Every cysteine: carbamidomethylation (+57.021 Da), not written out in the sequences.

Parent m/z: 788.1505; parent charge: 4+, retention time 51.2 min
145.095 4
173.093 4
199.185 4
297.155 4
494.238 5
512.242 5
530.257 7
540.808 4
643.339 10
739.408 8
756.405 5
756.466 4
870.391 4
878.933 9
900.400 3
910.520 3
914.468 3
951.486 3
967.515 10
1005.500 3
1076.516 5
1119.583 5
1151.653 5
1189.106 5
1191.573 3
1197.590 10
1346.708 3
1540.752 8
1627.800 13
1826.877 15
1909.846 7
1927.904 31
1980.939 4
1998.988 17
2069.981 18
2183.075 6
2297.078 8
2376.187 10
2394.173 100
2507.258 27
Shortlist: {"ATGSNVIIPGGLAATAQSAAAHNATLDRDEEK": "90%"}
Molecular formula: C131H217N41O49; Mass error: -0.6 ppm; Bond coverage: 13 of 31; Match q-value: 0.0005
Assignments:
145.095 4 a2
173.093 4 b2
199.185 4 unknown
297.155 4 unknown
494.238 5 y8-18^2+
512.242 5 b6-18
530.257 7 b6
540.808 4 unknown
643.339 10 b7
739.408 8 b8-17
756.405 5 unknown
756.466 4 unknown
870.391 4 unknown
878.933 9 unknown
900.400 3 unknown
910.520 3 unknown
914.468 3 unknown
951.486 3 unknown
967.515 10 b11
1005.500 3 y8
1076.516 5 y9
1119.583 5 unknown
1151.653 5 b13
1189.106 5 unknown
1191.573 3 unknown
1197.590 10 y24^2+
1346.708 3 unknown
1540.752 8 y14
1627.800 13 unknown
1826.877 15 y17
1909.846 7 unknown
1927.904 31 y18
1980.939 4 y19-18
1998.988 17 unknown
2069.981 18 y20
2183.075 6 y21
2297.078 8 y23
2376.187 10 y24-18
2394.173 100 y24
2507.258 27 y25

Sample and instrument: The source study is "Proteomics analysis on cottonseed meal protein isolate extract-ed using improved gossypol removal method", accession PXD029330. Organism: Gossypium hirsutum. Experimental condition: material: cottonseed meal protein isolate; treatment: gossypol removal (phosphoric acid in ethanol). The proteins had been digested by trypsin. The instrument in this experiment was TripleTOF 6600.